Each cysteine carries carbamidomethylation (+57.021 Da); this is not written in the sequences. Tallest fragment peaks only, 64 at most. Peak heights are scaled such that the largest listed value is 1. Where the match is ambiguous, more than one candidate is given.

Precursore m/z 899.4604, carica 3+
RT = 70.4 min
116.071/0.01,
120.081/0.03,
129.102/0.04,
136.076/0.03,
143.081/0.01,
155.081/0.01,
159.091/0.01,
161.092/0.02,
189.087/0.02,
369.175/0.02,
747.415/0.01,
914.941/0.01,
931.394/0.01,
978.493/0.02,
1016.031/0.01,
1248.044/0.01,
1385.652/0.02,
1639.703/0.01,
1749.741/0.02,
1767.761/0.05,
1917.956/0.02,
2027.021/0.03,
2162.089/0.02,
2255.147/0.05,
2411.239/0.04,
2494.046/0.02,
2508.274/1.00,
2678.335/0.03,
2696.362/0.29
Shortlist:
#1 STPGVDLAKILSEMRSQYEIMAEK [0.90]
Modified residues: none
Theoretical neutral mass: 2695.3561 Da
Explained intensity: 84%
Bonds covered: 6 of 23
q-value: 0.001
Protein: Keratin, type I cytoskeletal 19 (Krt19, P19001)
Stretches of unproven order: S1-T2, G4-V5, D6-L7, K9-E13, M14-K24
Matched peaks:
129.102  y(1)-H2O
136.076  immonium Y
155.081  int(PG)
161.092  a(2)
189.087  b(2)
369.175  int(PGVD)
978.493  y(16) 2+
1385.652  y(11)
2027.021  y(17)
2255.147  y(19)
2411.239  y(21)
2508.274  y(22)
2696.362  precursor

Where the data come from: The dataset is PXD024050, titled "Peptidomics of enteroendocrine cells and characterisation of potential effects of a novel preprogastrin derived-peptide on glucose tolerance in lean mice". The sample under study is from Mus musculus. These are peptides measured without any protease digest. What were the spectra measured on? Q Exactive.